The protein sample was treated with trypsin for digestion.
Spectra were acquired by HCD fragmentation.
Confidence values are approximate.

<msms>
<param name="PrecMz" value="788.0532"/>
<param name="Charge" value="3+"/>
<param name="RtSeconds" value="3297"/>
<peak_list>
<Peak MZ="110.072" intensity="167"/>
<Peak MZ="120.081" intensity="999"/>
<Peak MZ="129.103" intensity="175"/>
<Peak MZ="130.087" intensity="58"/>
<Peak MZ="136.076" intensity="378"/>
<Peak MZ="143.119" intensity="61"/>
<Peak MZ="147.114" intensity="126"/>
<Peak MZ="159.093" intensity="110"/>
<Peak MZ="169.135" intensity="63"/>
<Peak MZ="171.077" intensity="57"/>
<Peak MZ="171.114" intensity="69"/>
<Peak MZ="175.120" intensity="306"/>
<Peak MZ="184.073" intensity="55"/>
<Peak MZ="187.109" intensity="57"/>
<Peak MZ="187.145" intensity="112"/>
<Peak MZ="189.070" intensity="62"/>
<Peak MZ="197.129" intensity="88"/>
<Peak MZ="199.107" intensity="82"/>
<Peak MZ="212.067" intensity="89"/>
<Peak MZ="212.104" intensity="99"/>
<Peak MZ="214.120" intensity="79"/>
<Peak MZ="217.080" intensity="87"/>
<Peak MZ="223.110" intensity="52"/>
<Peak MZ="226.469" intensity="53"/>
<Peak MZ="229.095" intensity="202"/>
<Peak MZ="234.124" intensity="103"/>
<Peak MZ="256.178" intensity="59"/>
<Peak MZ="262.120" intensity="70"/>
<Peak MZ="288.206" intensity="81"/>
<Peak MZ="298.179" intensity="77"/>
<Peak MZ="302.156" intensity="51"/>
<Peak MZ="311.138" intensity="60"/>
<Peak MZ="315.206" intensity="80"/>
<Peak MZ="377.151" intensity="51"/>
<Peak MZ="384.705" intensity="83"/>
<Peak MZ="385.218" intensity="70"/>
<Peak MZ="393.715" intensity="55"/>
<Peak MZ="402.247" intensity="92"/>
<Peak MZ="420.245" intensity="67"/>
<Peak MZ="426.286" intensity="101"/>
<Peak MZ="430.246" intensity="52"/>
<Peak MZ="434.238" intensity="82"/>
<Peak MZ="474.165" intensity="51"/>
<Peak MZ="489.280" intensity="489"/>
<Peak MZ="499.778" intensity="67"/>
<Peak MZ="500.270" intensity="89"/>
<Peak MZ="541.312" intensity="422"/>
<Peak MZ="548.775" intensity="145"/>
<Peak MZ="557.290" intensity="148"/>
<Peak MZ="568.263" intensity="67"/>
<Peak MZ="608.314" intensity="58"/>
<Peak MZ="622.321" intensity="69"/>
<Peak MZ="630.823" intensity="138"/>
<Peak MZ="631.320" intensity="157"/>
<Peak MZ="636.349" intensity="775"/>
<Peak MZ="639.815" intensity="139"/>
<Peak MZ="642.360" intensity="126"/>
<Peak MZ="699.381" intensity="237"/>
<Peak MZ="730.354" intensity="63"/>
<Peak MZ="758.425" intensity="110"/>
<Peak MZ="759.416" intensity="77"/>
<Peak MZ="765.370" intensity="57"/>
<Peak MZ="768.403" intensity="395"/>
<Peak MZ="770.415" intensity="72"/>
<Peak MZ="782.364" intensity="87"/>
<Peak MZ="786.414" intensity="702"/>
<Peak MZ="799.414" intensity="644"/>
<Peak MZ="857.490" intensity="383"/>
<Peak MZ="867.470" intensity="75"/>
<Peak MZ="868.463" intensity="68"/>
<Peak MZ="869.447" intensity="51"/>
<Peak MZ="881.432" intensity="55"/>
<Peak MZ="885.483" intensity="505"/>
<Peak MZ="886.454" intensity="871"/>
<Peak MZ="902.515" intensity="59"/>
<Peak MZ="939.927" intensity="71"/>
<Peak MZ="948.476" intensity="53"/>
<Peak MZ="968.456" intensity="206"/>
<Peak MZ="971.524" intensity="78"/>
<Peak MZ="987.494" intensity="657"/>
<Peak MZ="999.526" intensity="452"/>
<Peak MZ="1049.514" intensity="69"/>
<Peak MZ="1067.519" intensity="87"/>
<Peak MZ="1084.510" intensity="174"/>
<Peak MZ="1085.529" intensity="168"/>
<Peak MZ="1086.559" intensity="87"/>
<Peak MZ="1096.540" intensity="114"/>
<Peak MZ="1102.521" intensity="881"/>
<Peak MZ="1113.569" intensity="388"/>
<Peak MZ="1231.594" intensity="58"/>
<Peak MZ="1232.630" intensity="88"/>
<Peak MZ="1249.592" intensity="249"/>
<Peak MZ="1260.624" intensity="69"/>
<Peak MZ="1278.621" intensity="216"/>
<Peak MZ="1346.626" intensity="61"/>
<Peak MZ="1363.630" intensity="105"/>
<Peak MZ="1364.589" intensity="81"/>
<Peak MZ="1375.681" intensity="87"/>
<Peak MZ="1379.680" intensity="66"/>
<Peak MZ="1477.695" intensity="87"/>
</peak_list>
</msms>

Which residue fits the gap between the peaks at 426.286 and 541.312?
The gap is 115.026, which matches aspartate (D), residue mass 115.027.

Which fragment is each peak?
  120.081 imm(F)
  1102.521 y9
  886.454 y7
  636.349 y5
  786.414 b8
  987.494 y8
  799.414 y6
  885.483 b9
  489.280 y4
  999.526 b10
  541.312 b5
  768.403 b8-H2O
  1113.569 b11
  857.490 a9
  136.076 imm(Y)
  175.120 y1
  1249.592 y10
  699.381 b7
  229.095 int. NN
  1084.510 y9-H2O
  631.320 b12++ 13C
  557.290 b11++
  548.775 b11-NH3++
  630.823 b12++
  642.360 b6
  1096.540 b11-NH3
  758.425 a8
  1363.630 y11
  234.124 int. NF-CO
  426.286 b4
  402.247 y3
  500.270 b10++
  384.705 b8-H2O++
  434.238 b9-H2O++
  288.206 y2
  214.120 int. VN
  867.470 b9-H2O
  262.120 int. NF
  385.218 y3-NH3
  171.114 int. GL
  868.463 b9-NH3
  730.354 b14-NH3++
  143.119 int. GL-CO
  311.138 int. YF
  256.178 b2
  187.109 int. SV
  393.715 b8++

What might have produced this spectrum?
1) RVGLDTGSVNNFDTSYFSNLR - 0.99

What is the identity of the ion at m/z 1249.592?
Assignment for m/z 1249.592: y10, i.e. the last 10 residues (FDTSYFSNLR), charge 1+.

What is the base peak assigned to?
m/z 120.081 is imm(F): the immonium ion of phenylalanine.

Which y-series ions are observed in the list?
y1, y2, y3, y4, y5, y6, y7, y8, y9, y10 and y11.

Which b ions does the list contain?
b2, b4, b5, b6, b7, b8, b9, b10, b11 and b12.